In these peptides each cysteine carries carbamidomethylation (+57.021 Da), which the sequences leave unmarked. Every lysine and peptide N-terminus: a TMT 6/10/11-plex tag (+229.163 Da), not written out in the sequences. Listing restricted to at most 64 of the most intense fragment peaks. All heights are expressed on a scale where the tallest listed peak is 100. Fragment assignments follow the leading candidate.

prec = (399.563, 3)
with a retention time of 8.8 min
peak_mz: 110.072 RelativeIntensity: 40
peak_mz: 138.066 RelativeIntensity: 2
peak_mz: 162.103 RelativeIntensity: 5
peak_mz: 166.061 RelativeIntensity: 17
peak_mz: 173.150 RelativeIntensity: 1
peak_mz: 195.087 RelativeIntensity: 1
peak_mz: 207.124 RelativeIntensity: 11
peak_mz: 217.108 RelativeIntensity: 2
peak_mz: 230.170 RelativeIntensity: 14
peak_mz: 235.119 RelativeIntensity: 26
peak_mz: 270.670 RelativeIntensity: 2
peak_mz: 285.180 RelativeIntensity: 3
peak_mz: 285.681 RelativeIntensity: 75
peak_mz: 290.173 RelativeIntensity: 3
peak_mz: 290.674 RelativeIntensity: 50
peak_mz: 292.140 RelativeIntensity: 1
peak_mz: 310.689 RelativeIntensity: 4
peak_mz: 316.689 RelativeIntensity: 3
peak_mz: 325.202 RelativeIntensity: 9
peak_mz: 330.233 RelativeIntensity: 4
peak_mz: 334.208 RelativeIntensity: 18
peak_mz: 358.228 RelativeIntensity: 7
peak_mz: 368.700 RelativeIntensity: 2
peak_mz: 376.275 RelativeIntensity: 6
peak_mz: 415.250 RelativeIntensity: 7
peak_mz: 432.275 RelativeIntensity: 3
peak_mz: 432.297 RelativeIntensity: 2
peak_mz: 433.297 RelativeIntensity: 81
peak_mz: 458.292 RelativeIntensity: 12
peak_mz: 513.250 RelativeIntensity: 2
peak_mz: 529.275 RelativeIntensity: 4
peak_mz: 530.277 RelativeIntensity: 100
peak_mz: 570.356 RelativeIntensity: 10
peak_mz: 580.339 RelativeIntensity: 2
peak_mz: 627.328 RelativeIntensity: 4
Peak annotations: 376.275 y(1) | 433.297 y(2) | 570.356 y(3) | 285.681 y(3)++ | 334.208 y(4)++ | 358.228 b(1) | 415.250 b(2) | 530.277 b(3) | 627.328 b(4) | 513.250 b(3)-NH3 | 330.233 a(1) | 195.087 int HG | 207.124 int PH-CO | 235.119 int PH | 292.140 int PHG | 110.072 imm. H | 230.170 intact tag
Matches: {"QGDPHGK": "98%"}
Elemental formula: C46[13C]8H87N13[15N]2O15; Intensity explained: 77%; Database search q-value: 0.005; From protein: Hemocyanin subunit 6 (K4EJG5); Residues: 389-395

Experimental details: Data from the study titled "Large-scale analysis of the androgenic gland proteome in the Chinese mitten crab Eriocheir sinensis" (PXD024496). The sample was taken from Eriocheir sinensis. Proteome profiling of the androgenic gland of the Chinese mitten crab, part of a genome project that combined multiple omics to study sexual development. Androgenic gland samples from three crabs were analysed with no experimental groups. The sample: material: androgenic gland. Proteins were digested with trypsin. These are HCD spectra acquired on Q Exactive HF.